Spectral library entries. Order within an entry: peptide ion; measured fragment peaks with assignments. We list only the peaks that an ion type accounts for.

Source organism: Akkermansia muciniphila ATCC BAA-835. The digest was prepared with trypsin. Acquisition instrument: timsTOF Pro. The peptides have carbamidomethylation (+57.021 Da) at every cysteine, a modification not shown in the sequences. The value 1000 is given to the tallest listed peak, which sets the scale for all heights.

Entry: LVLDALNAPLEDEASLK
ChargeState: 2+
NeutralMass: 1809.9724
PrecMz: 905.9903
213.162	18 [b2]
299.170	18 [internal-ALN]
300.152	38 [internal-LDA]
326.244	27 [b3]
347.227	29 [y3]
399.222	46 [internal-VLDA]
413.237	50 [internal-LDAL]
418.267	25 [y4]
423.258	21 [b4-H2O]
441.271	161 [b4]
484.313	52 [a5]
494.294	23 [b5-H2O]
512.306	272 [b5]
547.304	48 [y5]
597.396	71 [a6]
607.381	20 [b6-H2O]
625.389	243 [b6]
662.333	67 [y6]
685.856	16 [y13^2]
722.406	92 [b7-NH3]
739.432	156 [b7]
782.472	18 [a8]
790.910	16 [y15-H2O^2]
791.374	41 [y7]
793.439	73 [b8-NH3]
810.469	347 [b8]
840.932	15 [y16-NH3^2]
1001.512	482 [y9]
1072.551	185 [y10]
1186.593	176 [y11]
1299.684	22 [y12]
1485.750	31 [y14]
1581.809	32 [y15-NH3]
1598.825	223 [y15]
1810.975	1000 [precursor]
Est. probability: 99%

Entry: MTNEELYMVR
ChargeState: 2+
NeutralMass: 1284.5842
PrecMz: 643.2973
244.093	51 [internal-NE]
329.126	55 [b3-H2O]
345.142	56 [internal-TNE]
373.137	109 [internal-NEE]
405.228	462 [y3]
448.184	112 [a4]
474.181	156 [internal-TNEE]
476.180	166 [b4]
486.221	48 [internal-NEEL]
568.287	1000 [y4]
577.223	49 [a5]
588.200	65 [b5-NH3]
605.221	116 [b5]
634.284	434 [precursor-H2O^2]
681.370	902 [y5]
690.312	42 [a6]
718.299	91 [b6]
792.401	83 [y6-H2O]
810.417	859 [y6]
881.372	53 [b7]
921.449	72 [y7-H2O]
939.452	566 [y7]
1053.501	688 [y8]
1136.532	77 [y9-H2O]
1137.525	126 [y9-NH3]
1154.546	369 [y9]
1285.584	789 [precursor]
Est. probability: 99%